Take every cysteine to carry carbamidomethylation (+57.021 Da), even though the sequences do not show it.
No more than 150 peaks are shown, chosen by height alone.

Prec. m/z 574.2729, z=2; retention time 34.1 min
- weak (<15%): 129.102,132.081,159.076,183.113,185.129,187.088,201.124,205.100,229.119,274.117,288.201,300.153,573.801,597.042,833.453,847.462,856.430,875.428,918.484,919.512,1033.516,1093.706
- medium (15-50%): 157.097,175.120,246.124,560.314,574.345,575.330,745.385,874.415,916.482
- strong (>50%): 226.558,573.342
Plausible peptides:
* SWEEEQAIR (prob. 98%)
Modified residues: none
Theoretical neutral mass: 1146.5306 Da
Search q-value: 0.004
Residues the ladder does not order: S1-W2, E4-A7
Identified fragments: 175.120 y1+, 246.124 a2+, 274.117 b2+, 288.201 y2+, 745.385 y6+, 856.430 y7-H2O+, 874.415 y7+

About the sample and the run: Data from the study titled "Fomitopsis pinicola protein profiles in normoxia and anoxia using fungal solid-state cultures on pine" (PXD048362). The sample is from Fomitopsis pinicola. Peptides were generated by digestion with trypsin. The data come from Orbitrap Exploris 480.